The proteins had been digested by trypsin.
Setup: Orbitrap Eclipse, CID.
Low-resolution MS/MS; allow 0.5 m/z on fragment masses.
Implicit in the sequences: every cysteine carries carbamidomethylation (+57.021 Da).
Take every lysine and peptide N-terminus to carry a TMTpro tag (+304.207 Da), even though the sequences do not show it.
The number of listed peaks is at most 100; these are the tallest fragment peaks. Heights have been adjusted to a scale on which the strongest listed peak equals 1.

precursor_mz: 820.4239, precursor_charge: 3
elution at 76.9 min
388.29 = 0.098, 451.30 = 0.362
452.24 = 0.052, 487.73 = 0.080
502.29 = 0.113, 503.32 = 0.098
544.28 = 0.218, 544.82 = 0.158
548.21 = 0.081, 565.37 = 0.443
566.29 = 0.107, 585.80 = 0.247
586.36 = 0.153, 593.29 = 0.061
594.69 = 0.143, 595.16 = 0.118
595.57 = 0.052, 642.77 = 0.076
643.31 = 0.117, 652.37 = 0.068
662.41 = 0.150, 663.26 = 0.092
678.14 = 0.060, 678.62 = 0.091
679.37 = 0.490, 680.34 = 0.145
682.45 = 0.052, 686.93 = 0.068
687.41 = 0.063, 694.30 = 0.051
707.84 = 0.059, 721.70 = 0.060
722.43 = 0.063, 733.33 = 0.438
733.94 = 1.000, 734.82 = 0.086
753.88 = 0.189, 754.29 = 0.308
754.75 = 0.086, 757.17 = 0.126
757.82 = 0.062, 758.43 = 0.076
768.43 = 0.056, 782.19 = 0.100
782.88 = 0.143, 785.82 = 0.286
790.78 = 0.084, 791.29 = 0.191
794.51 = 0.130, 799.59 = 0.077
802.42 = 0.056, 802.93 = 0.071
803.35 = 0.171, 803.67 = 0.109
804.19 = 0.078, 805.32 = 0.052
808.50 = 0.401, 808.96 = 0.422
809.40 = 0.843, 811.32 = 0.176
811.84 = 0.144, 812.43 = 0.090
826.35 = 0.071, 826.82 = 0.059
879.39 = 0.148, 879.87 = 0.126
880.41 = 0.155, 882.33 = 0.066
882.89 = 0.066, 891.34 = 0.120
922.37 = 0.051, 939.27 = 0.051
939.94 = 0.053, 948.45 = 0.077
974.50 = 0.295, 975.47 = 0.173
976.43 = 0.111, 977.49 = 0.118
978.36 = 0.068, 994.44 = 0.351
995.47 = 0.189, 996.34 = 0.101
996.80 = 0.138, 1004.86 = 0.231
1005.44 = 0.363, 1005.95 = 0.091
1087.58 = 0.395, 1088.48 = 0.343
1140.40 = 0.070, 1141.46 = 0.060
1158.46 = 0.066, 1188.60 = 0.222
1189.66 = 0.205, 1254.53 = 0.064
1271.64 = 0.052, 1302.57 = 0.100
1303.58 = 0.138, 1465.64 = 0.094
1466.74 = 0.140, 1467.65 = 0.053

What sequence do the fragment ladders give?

The neutral mass calculated from the precursor m/z 820.4239 and charge 3+ is 2458.250 Da.

y ladder (C-terminus first), start = water + proton (19.018):
y1 451.30: +432.28 = K(+304.21)
y2 565.37: +114.07 = N
y3 679.37: +114.00 = N
y4 808.50: +129.13 = E
y5 879.39: +70.89 = A
y6 994.44: +115.05 = D
y8 1271.64: +277.20 = tentatively N + Y, order unknown
Intact peptide (MH+) less the final y ion: 1187.62 = an unread stretch

Starting from a proton (1.007), the b series reads from the N-terminus:
b? 682.45: +681.44 = an unread stretch
b? 811.32: +128.87 = E
b? 974.50: +163.18 = Y
b? 1087.58: +113.08 = L/I
b? 1188.60: +101.02 = T
b? 1302.57: +113.97 = N
b? 1465.64: +163.07 = Y

The steps fix [681.44]EYLTNYDAENNK, where a mass stands for residues that they leave open. Any L could be I.

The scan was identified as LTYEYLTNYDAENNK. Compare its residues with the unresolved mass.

Gap 681.44 -> [+304.2071]-LTY (681.402)
Peptide mass: 2458.251 Da (calculated).

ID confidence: 0.99
Explained peaks:
y1+ 451.30
y2+ 565.37
y3+ 679.37
y4+ 808.50
y5+ 879.39
y6+ 994.44
y8+ 1271.64
y9++ 686.93
b3+ 682.45
b4+ 811.32
b5+ 974.50
b6+ 1087.58
b7+ 1188.60
b8+ 1302.57
b9+ 1465.64
b9++ 733.33
b10++ 790.78
b11++ 826.35
b14++ 1005.44
y3-NH3+ 662.41
y6-NH3+ 977.49
y8-NH3+ 1254.53
y12-H2O++ 880.41
b7-H2O++ 585.80
b8-H2O++ 642.77
y1+ 13C 452.24
y2+ 13C 566.29
y3+ 13C 680.34
b5+ 13C 975.47
y6-NH3+ 13C 978.36
y6+ 13C 995.47
b6+ 13C 1088.48
b7+ 13C 1189.66